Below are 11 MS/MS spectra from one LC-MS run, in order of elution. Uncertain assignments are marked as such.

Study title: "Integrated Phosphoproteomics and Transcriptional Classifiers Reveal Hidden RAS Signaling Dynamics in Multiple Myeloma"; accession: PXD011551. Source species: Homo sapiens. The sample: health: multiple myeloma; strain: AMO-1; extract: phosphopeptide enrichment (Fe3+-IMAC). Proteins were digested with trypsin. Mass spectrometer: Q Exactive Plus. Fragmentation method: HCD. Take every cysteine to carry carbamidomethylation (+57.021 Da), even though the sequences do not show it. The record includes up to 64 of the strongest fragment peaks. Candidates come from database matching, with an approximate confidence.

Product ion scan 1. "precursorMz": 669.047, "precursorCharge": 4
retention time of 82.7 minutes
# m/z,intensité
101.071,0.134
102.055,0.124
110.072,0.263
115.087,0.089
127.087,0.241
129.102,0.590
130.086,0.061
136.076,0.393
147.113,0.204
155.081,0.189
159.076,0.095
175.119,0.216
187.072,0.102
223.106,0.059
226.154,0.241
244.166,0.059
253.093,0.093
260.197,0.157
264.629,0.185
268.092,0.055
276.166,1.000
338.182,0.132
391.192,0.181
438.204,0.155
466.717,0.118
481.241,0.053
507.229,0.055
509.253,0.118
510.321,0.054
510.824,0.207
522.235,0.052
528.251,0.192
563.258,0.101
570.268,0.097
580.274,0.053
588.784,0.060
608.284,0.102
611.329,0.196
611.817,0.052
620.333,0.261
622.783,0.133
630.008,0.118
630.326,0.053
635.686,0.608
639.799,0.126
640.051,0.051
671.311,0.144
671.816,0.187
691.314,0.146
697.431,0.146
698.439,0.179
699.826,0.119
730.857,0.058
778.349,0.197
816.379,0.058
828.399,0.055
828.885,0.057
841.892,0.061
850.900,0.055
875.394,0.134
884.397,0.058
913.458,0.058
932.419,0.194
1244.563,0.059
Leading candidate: DT[Phospho]SGPRKEWHGPPSQGPSYHDTR isolated at M+1 50% / DTS[Phospho]GPRKEWHGPPSQGPSYHDTR isolated at M+1 45%
The doubt is over which residue is modified.
Peak identities (best match):
mz,ion
101.071,immonium Q
102.055,immonium E
110.072,immonium H
127.087,internal-GP-CO
136.076,immonium Y
155.081,internal-GP
175.119,y1
253.093,internal-HD
264.629,y4^2+
276.166,y2
391.192,y3
438.204,y7^2+
466.717,y8^2+
522.235,y9-NH3^2+
528.251,y4
588.784,b10-H3PO4^2+
622.783,y11^2+
671.311,y12^2+
671.816,y12^2+ isotope
691.314,y5
699.826,y13^2+
778.349,y6
875.394,y7
932.419,y8
1244.563,y11

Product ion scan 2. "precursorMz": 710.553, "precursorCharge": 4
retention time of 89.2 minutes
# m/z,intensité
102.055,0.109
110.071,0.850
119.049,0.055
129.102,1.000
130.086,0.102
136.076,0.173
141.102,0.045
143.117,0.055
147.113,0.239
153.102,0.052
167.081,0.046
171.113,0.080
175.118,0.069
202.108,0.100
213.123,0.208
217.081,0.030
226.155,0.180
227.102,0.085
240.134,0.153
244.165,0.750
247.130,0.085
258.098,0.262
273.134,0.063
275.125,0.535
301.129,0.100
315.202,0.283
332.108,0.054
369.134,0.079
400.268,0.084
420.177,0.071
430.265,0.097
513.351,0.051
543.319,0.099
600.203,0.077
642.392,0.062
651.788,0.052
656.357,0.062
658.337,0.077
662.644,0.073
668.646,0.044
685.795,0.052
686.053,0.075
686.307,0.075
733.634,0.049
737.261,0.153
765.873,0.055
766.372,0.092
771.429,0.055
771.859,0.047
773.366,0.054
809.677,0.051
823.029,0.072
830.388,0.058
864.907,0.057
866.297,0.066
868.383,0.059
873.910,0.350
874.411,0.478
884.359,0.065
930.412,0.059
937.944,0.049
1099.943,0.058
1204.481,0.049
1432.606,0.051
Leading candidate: HHYDS[Phospho]DEKSETRENGVTDDLDAPK isolated at M+1 98%
Calculated mass: 2837.1777 Da | Intensity explained: 71% | Residues the ladder does not order: Y3-K8, T11-V16, L20-D21
Peak identities:
mz,ion
102.055,immonium E
110.071,immonium H
129.102,y1-H2O
130.086,y1-NH3
136.076,immonium Y
147.113,y1
217.081,internal-SE
226.155,y2-H2O
244.165,y2
247.130,a2
273.134,internal-HY-CO
275.125,b2
301.129,internal-HY
315.202,y3
332.108,internal-TDD
369.134,b6-H3PO4^2+
420.177,b3-H2O
543.319,y5
658.337,y6
737.261,b6-H3PO4
765.873,y14^2+
766.372,y14^2+ isotope
773.366,y7
830.388,y15^2+
864.907,y16-H2O^2+
866.297,b7-H3PO4
873.910,y16^2+
874.411,y8
884.359,b15-H3PO4^2+

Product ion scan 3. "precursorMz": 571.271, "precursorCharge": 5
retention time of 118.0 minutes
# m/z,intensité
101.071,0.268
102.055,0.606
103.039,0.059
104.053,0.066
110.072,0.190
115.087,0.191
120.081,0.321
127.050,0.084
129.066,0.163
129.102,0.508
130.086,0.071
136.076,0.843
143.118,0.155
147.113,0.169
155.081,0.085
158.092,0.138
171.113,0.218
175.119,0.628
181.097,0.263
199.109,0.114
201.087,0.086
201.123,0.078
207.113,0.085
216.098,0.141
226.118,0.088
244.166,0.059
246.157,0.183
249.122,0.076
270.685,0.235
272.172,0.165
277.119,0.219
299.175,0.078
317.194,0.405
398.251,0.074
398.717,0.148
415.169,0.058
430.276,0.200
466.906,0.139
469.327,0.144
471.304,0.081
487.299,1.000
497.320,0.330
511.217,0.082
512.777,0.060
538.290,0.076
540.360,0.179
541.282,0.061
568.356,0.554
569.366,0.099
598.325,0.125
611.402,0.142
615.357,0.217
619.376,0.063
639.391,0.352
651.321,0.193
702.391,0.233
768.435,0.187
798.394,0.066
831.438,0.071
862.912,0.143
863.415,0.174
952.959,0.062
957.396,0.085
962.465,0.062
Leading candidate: LRGAVAAEGAS[Phospho]DTEREEPTESQGLAAR isolated at M+1 80% / LRGAVAAEGASDT[Phospho]EREEPTESQGLAAR isolated at M+1 15%
The doubt is over which residue is modified.
Peak identities (best match):
mz,ion
101.071,immonium Q
102.055,immonium E
158.092,y1-NH3
175.119,y1
246.157,y2
317.194,y3
398.251,b4
430.276,y4
469.327,a5
487.299,y5
497.320,b5
540.360,a6
568.356,b6
598.325,y6-NH3
611.402,a7
615.357,y6
639.391,b7
702.391,y7
768.435,b8
798.394,b16-H3PO4^2+
831.438,y8
862.912,b17-H3PO4^2+
863.415,b17-H3PO4^2+ isotope

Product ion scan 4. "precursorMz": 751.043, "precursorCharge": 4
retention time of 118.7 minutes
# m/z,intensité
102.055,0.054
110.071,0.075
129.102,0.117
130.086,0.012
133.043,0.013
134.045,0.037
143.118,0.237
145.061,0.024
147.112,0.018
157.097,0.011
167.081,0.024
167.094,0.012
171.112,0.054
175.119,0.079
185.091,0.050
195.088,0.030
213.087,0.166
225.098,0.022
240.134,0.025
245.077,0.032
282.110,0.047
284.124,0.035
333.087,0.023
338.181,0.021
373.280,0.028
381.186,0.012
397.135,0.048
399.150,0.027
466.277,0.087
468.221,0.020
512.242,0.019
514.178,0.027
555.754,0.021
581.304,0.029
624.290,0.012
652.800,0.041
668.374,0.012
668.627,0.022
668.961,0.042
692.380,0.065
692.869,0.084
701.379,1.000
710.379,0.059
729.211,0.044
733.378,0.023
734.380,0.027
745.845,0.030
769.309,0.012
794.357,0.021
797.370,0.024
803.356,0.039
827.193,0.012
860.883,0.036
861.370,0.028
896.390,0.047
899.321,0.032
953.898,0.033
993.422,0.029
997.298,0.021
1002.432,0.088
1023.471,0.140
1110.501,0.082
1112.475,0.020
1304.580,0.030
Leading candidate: GLN[Deamidated]GCDS[Phospho]PDPDADDSVGHSPESEDKYR isolated at M+1 90%
Calculated mass: 2999.1400 Da | Intensity explained: 43% | Residues the ladder does not order: G1-L2, N3-D9, S15-V16, P20-E21, S22-E23
Peak identities:
mz,ion
102.055,immonium E
110.071,immonium H
133.043,immonium C(cam)
143.118,a2
171.112,b2
175.119,y1
284.124,internal-PDA
333.087,internal-N[Deamidated]GC
338.181,y2
381.186,internal-SVGH
399.150,internal-DPDA
466.277,y3
512.242,y8^2+
514.178,internal-PDADD
555.754,y9^2+
581.304,y4
624.290,y10^2+
652.800,y11^2+
668.627,y18^3+
668.961,y18^3+ isotope
745.845,y13^2+
794.357,y14-H2O^2+
797.370,y6
803.356,y14^2+
860.883,y15^2+
896.390,y16^2+
899.321,b9-H3PO4
953.898,y17^2+
993.422,y18-H2O^2+
997.298,b9
1002.432,y18^2+
1023.471,y8
1110.501,y9
1304.580,y11

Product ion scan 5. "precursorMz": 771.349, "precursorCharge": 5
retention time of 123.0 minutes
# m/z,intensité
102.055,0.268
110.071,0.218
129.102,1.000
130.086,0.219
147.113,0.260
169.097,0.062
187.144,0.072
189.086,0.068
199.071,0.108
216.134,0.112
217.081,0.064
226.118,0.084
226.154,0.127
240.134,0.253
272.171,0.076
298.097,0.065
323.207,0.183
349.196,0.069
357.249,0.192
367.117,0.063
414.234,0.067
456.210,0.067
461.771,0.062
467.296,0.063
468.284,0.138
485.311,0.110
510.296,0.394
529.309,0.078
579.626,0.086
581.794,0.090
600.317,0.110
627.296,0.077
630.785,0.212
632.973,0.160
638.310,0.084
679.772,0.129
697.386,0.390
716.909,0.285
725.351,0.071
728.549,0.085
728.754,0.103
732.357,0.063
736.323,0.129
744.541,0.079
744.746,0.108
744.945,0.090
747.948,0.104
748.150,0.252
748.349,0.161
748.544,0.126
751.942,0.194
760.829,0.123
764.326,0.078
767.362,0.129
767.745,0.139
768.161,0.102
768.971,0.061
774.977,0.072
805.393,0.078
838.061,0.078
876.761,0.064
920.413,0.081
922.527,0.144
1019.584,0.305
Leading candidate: ESEKS[Phospho]LENETLNKEEDCHS[Phospho]PTSKPPKPDQPLK isolated at M+1 45% / ESEKSLENET[Phospho]LNKEEDCHS[Phospho]PTSKPPKPDQPLK isolated at M+1 15% / ESEKS[Phospho]LENET[Phospho]LNKEEDCHSPTSKPPKPDQPLK isolated at M+1 10% / ES[Phospho]EKSLENETLNKEEDCHS[Phospho]PTSKPPKPDQPLK isolated at M+1 5%
The doubt is over which residue is modified.
Peak identities (best match):
mz,ion
102.055,a1
110.071,immonium H
129.102,y1-H2O
130.086,y1-NH3
147.113,y1
189.086,a2
199.071,b2-H2O
216.134,internal-SK
217.081,b2
226.118,internal-QP
226.154,internal-KP
298.097,internal-CH
323.207,internal-KPP
349.196,y6^2+
357.249,y3
414.234,internal-PTSK
456.210,b4-H2O
461.771,y8^2+
467.296,y4-H2O
468.284,y4-NH3
485.311,y4
510.296,y9^2+
579.626,y15^3+
632.973,y16^3+
697.386,y6
716.909,y13^2+
767.745,prec-NH3^5+
838.061,y21^3+
922.527,y8
1019.584,y9

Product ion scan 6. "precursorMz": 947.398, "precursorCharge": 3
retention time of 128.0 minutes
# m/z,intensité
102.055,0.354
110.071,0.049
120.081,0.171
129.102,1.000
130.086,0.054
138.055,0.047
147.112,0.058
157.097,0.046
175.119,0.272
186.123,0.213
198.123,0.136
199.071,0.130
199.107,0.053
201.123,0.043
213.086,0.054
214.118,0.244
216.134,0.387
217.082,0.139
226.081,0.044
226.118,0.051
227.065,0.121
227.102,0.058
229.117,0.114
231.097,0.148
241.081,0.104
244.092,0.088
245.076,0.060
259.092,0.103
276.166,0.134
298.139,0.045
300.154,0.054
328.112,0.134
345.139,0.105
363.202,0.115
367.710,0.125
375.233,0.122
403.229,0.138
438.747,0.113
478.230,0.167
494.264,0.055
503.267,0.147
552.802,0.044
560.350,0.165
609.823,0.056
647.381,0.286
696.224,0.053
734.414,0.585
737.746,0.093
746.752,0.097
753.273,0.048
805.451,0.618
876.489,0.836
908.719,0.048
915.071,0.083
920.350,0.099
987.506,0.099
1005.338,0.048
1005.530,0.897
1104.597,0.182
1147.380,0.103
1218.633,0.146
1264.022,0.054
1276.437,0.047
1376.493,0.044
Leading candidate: SKFDS[Phospho]DEEEEDTENVEAASSGKVTR isolated at M+1 98%
Calculated mass: 2838.1717 Da | Intensity explained: 80% | Residues the ladder does not order: S1-K2, S5-E9, E10-D11, G21-K22
Peak identities:
mz,ion
102.055,immonium E
120.081,immonium F
175.119,y1
186.123,internal-GK
198.123,b2-H2O
199.071,internal-DT-H2O
199.107,b2-NH3
201.123,internal-VT
213.086,internal-TE-H2O
214.118,internal-NV
216.134,b2
217.082,internal-DT
226.081,internal-EN-H2O
227.065,internal-DE-H2O
229.117,internal-VE
231.097,internal-TE
241.081,internal-EE-H2O
244.092,internal-EN
245.076,internal-DE
259.092,internal-EE
276.166,y2
300.154,internal-VEA
345.139,internal-TEN
363.202,b3
367.710,y7^2+
375.233,y3
403.229,y8^2+
438.747,y9^2+
478.230,b4
494.264,y10-H2O^2+
503.267,y10^2+
552.802,y11^2+
560.350,y5
609.823,y12^2+
647.381,y6
696.224,b11^2+
734.414,y7
737.746,b12-H2O^2+
746.752,b12^2+
805.451,y8
876.489,y9
1005.530,y10
1104.597,y11
1147.380,b9
1218.633,y12

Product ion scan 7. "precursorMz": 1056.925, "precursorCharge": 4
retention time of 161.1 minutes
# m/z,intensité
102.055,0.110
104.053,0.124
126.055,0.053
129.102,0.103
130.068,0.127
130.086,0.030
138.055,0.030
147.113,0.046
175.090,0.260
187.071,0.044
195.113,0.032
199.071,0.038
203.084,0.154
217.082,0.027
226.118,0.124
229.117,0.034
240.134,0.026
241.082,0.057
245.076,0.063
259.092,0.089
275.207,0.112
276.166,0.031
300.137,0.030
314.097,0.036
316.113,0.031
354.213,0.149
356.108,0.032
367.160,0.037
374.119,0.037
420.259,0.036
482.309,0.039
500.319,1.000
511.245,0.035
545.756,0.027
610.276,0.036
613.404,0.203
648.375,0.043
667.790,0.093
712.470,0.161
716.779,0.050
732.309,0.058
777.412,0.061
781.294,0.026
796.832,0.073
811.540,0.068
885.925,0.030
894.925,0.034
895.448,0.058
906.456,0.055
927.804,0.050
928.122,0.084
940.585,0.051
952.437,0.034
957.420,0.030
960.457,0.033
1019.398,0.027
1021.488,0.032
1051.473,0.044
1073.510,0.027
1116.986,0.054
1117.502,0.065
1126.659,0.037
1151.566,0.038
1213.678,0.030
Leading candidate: MAPPPKEVEEDS[Phospho]EDEEMS[Phospho]EDEEDDSSGEEVVIPQKK isolated at M+2 80% / MAPPPKEVEEDS[Phospho]EDEEMSEDEEDDS[Phospho]SGEEVVIPQKK isolated at M+2 10%
The doubt is over which residue is modified.
Peak identities (best match):
mz,ion
102.055,immonium E
104.053,immonium M
129.102,y1-H2O
130.086,y1-NH3
147.113,y1
175.090,a2
187.071,internal-GE
195.113,internal-PP
203.084,b2
217.082,internal-ED-CO
226.118,internal-PQ
229.117,internal-EV
241.082,internal-EE-H2O
245.076,internal-ED
259.092,internal-EE
275.207,y2
300.137,b3
316.113,internal-GEE
354.213,internal-PQK
356.108,internal-EED-H2O
374.119,internal-EED
420.259,internal-PPPK
482.309,y4-H2O
500.319,y4
613.404,y5
648.375,internal-PPPKEV
712.470,y6
811.540,y7
885.925,y16-H2O^2+
894.925,y16^2+
940.585,y8
952.437,y17^2+
1051.473,y19-H3PO4^2+
1116.986,y20-H3PO4^2+
1213.678,y11

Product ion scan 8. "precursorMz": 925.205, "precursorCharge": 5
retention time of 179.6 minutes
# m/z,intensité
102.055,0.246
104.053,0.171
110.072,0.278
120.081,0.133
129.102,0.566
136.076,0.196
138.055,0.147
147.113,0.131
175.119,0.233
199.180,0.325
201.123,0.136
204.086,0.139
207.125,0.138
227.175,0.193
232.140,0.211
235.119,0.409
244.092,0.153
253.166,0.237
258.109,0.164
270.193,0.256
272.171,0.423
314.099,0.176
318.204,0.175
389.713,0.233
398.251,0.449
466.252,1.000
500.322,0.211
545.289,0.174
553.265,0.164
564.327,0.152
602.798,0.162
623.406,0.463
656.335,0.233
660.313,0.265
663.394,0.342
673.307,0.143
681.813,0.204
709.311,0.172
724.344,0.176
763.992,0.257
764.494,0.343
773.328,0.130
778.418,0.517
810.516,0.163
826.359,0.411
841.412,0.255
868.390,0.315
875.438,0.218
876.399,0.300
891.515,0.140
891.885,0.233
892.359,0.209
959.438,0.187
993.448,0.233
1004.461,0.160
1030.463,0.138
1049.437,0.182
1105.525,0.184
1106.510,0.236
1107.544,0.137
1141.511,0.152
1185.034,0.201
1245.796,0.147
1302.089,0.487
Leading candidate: IRQPS[Phospho]VDLT[Phospho]DDDQTSSVPHSAISDIMSSDQETYSCKPHGR isolated at M+2 30% / IRQPS[Phospho]VDLTDDDQTS[Phospho]SVPHSAISDIMSSDQETYSCKPHGR isolated at M+2 30% / IRQPS[Phospho]VDLTDDDQTSS[Phospho]VPHSAISDIMSSDQETYSCKPHGR isolated at M+2 20% / IRQPS[Phospho]VDLTDDDQT[Phospho]SSVPHSAISDIMSSDQETYSCKPHGR isolated at M+2 15%
The doubt is over which residue is modified.
Peak identities (best match):
mz,ion
102.055,immonium E
104.053,immonium M
110.072,immonium H
136.076,immonium Y
175.119,y1
201.123,internal-IS
207.125,internal-PH-CO
232.140,y2
235.119,internal-PH
244.092,internal-DQ
253.166,b2-NH3
258.109,internal-QE
270.193,b2
389.713,b7-H3PO4^2+
398.251,b3
466.252,y4
553.265,y9^2+
564.327,b5-H3PO4
663.394,b6-H3PO4
673.307,y11-NH3^2+
681.813,y11^2+
709.311,b12-H3PO4^2+
773.328,b13-H3PO4^2+
778.418,b7-H3PO4
826.359,y14^2+
841.412,y7
868.390,y23^3+
876.399,b7
891.515,b8-H3PO4
891.885,y15^2+
959.438,y26^3+
1004.461,y8
1049.437,y18^2+
1105.525,y9
1141.511,y20^2+
1185.034,y21^2+
1302.089,y23^2+

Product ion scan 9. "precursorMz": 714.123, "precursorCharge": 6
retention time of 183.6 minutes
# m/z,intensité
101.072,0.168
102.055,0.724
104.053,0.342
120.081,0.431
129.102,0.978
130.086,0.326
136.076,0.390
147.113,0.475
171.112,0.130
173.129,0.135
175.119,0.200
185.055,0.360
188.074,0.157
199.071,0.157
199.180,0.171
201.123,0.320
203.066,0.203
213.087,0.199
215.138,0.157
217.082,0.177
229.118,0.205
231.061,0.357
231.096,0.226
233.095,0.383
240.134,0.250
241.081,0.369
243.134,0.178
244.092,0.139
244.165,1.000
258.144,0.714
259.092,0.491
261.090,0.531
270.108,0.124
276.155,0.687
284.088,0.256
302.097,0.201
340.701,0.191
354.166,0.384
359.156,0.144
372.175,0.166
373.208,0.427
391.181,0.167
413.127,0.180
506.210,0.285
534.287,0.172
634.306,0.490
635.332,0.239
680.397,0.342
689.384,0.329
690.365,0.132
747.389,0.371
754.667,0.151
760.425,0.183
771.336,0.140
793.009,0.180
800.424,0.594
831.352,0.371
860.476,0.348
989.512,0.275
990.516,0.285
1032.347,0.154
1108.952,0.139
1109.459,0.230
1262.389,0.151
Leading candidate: MESEGGADDS[Phospho]AEEGDLLDDDDNEDRGDDQLELIKDDEK isolated at M+2 55% / MES[Phospho]EGGADDSAEEGDLLDDDDNEDRGDDQLELIKDDEK isolated at M+2 30%
The doubt is over which residue is modified.
Peak identities (best match):
mz,ion
101.072,immonium Q
102.055,immonium E
104.053,immonium M
129.102,y1-H2O
130.086,y1-NH3
147.113,y1
233.095,a2
244.092,internal-EGG
258.144,y2-H2O
261.090,b2
276.155,y2
302.097,internal-ADD
359.156,internal-KDD
391.181,y3
506.210,y4
634.306,y5
747.389,y6
754.667,y19^3+
793.009,y20^3+
831.352,y21^3+
860.476,y7
989.512,y8
990.516,y8 isotope
1032.347,b11-H3PO4

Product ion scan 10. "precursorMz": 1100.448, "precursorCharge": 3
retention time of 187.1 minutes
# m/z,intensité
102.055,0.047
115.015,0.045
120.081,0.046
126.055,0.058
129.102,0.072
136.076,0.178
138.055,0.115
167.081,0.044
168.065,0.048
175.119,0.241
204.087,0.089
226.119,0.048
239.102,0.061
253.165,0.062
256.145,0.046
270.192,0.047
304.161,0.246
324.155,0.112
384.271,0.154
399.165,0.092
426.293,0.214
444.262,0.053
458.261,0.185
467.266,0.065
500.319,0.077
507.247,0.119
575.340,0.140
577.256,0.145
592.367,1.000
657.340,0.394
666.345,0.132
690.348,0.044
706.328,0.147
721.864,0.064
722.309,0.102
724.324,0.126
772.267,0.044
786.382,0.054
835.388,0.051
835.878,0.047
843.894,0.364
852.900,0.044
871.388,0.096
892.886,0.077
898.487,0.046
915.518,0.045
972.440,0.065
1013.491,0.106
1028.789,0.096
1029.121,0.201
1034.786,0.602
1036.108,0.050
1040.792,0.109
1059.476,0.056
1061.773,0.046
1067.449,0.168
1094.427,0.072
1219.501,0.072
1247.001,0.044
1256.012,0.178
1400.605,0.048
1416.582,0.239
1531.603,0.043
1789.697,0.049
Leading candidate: LRRPS[Phospho]PPEPWDEEDGAS[Phospho]CSTFFGSEER isolated at M+1 98%
Calculated mass: 3297.3112 Da | Intensity explained: 64% | Residues the ladder does not order: L1-R2, P4-S5, P6-E8, P9-D11, E12-D14, G15-S17, G23-E25
Peak identities:
mz,ion
102.055,immonium E
120.081,immonium F
175.119,y1
253.165,b2-NH3
270.192,b2
304.161,y2
324.155,internal-PPE
399.165,internal-PWD
426.293,b3
458.261,b8-H3PO4^2+
507.247,b8^2+
577.256,y5
592.367,b5-H3PO4
657.340,b11-H3PO4^2+
690.348,b5
706.328,b11^2+
721.864,b12-H3PO4^2+
722.309,internal-PPEPWD
724.324,y6
786.382,b13-H3PO4^2+
843.894,b14-H3PO4^2+
871.388,y7
892.886,b14^2+
915.518,b8-H3PO4
972.440,y8
1013.491,b8
1059.476,y9
1067.449,prec-H3PO4^3+
1094.427,prec-NH3^3+
1219.501,y10
1256.012,y22-H3PO4^2+
1416.582,y13-H3PO4
1531.603,y14-H3PO4
1789.697,y16-H3PO4

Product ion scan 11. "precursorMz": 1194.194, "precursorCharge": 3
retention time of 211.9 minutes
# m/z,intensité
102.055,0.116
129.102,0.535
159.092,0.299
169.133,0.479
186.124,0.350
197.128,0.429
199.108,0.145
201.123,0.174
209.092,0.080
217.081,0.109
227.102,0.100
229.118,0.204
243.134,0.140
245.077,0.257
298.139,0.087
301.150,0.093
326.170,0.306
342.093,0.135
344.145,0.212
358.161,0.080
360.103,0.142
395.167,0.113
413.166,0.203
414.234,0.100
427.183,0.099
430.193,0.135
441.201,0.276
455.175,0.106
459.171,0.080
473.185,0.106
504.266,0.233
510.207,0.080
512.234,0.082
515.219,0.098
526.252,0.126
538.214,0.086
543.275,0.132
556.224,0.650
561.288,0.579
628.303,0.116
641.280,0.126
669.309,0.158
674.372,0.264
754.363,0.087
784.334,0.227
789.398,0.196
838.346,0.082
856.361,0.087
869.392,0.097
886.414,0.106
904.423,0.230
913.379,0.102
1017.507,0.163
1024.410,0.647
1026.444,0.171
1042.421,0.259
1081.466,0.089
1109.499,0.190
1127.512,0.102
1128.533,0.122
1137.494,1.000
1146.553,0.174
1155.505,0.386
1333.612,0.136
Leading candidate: EPWDGRDGELPVEDDIDLS[Phospho]DVELDDLGKDEL isolated at M+2 90%
Calculated mass: 3577.5509 Da | Intensity explained: 79% | Residues the ladder does not order: E1-P2, W3-D7, P11-V21, K28-L31
Peak identities:
mz,ion
102.055,a1
159.092,immonium W
169.133,internal-PV-CO
186.124,internal-GK
197.128,internal-PV
199.108,a2
201.123,internal-VE-CO
209.092,b2-H2O
217.081,internal-ED-CO
227.102,b2
229.118,internal-VE
243.134,y2-H2O
245.077,internal-ED
301.150,internal-GKD
326.170,internal-PVE
342.093,internal-EDD-H2O
344.145,internal-VED
358.161,y3-H2O
360.103,internal-EDD
395.167,b3-H2O
414.234,internal-DLGK
430.193,internal-GKDE
441.201,internal-PVED
459.171,internal-VEDD
473.185,internal-EDDI
504.266,y4
543.275,y5-H2O
556.224,internal-PVEDD
561.288,y5
669.309,internal-PVEDDI
674.372,y6
789.398,y7
838.346,b7-H2O
856.361,b7
886.414,y8-H2O
904.423,y8
913.379,b8
1017.507,y9
1024.410,b9-H2O
1042.421,b9
1127.512,a10
1128.533,y10-H2O
1137.494,b10-H2O
1146.553,y10
1155.505,b10